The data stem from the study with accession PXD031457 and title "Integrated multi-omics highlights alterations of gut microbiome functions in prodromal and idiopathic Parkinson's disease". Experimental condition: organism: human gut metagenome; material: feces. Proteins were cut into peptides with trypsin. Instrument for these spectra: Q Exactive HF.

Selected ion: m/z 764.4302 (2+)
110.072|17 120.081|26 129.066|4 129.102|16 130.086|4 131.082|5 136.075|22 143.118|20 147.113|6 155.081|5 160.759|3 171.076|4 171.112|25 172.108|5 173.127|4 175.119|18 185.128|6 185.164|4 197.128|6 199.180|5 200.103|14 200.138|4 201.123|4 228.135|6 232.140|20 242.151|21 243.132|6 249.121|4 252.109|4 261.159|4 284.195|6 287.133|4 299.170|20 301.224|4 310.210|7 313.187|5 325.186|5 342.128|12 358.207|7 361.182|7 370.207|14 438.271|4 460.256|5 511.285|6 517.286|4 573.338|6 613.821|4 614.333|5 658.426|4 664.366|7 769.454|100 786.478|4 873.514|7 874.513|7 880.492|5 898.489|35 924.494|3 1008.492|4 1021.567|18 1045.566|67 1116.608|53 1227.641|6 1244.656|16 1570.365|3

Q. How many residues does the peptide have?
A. Length: 14 residues.

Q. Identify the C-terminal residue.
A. Residue: arginine (R).

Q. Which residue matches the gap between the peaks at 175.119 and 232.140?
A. The residue mass of glycine (G) is 57.021, which matches the gap of 57.021.

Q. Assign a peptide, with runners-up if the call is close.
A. LGIQAFEPVLVEGR
Probability correct: 99%
Other possibilities: none

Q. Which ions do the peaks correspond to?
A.
- y1 +R, 175.119
- y2 +G, 232.140
- y3 +E, 361.182
- y4 +V, 460.256
- y5 +L, 573.338
- y7 +PV, 769.454
- y8 +E, 898.489
- y9 +F, 1045.566
- y10 +A, 1116.608
- y11 +Q, 1244.656
- b2 +LG, 171.112
- b3 +I, 284.195
- y8-H2O, 880.492
- y11-NH3, 1227.641
- y11-H2O²⁺, 613.821
- y11-NH3²⁺, 614.333
- a2, 143.118
- internal QA-CO, 172.108
- internal PV, 197.128
- internal QA, 200.103
- internal IQ, 242.151
- internal GIQ, 299.170
- internal PVL, 310.210
- internal IQA, 313.187
- internal GIQA, 370.207
- F immonium, 120.081

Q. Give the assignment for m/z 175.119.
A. The ion y1 gives the peak at m/z 175.119; it corresponds to the last residue (R), charge 1+.